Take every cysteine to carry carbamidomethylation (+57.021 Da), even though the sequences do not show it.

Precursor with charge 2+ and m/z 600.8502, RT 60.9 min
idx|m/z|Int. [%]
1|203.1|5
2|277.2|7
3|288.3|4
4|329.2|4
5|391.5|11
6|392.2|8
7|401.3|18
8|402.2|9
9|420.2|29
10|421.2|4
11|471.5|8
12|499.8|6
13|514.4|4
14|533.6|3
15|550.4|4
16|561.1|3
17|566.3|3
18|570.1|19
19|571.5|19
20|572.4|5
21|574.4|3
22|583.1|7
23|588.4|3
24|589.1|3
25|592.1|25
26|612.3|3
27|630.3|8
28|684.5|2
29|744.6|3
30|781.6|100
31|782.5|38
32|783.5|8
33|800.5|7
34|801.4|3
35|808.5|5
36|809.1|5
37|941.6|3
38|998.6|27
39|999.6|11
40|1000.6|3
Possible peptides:
1) TTGCPIGLLIR (high)
PTMs: only the fixed ones
Elemental formula: C52H93N15O15S
Precursor error: +13.5 ppm
Matched intensity: 80%
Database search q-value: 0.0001
Measured neutral mass: 1199.686 Da
Fragment matches: b2 (203.1), y2 (288.3), y7(2+) (391.5), a4 (392.2), y3 (401.3), b4 (420.2), b4 iso1 (421.2), y8(2+) (471.5), y9(2+) (499.8), y4 (514.4), y10(2+) (550.4), y5 (571.5), y5 iso1 (572.4), p-H2O(2+) (592.1), b6-H2O (612.3), b6 (630.3), y6 (684.5), y7 (781.6), y7 iso1 (782.5), b8 (800.5), b8 iso1 (801.4), y8 (941.6), y9 (998.6), y9 iso1 (999.6)

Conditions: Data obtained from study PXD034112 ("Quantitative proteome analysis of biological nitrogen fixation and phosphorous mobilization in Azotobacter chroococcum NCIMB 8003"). Recorded for this sample: organism: Azotobacter chroococcum; strain: NCIMB 8003; material: cells. Protein digestion was performed with trypsin. Tandem mass spectra were obtained on Orbitrap Fusion by means of CID fragmentation. Fragment tolerance: 0.5 m/z.